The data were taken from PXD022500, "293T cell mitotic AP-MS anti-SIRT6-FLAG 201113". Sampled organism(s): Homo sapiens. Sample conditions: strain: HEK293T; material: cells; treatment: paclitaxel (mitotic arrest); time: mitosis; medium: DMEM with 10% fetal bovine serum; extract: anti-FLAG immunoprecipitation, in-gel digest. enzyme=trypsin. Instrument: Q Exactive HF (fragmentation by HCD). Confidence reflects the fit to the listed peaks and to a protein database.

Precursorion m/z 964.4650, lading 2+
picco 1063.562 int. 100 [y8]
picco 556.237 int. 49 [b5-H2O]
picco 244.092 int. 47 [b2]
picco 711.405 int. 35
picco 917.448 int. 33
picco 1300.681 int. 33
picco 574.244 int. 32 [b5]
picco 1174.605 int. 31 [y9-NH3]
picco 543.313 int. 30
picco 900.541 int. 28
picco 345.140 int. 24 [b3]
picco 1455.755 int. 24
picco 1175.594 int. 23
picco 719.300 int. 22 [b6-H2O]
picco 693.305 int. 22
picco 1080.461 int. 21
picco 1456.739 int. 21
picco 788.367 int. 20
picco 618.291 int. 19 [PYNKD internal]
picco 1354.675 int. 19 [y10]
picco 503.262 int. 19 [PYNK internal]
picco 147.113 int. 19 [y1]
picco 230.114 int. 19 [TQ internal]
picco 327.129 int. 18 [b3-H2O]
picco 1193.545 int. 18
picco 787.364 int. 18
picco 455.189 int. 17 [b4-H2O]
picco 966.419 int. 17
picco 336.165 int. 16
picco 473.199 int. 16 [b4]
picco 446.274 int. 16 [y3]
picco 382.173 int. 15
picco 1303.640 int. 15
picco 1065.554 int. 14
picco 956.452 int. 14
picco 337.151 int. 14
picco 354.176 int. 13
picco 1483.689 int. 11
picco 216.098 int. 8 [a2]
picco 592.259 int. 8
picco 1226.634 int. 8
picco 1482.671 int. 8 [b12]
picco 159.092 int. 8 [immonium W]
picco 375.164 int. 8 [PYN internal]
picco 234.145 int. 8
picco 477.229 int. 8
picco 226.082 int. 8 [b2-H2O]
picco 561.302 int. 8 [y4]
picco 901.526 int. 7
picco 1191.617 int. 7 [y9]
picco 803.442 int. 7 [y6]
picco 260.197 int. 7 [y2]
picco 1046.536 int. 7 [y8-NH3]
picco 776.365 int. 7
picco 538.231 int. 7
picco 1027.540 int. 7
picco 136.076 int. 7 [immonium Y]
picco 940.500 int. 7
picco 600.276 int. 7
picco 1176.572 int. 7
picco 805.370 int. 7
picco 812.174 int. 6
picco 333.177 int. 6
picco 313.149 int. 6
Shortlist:
#1 (cam)-ADTQTYQPYNKDWIK (70%)
Observed mass: 1926.915 Da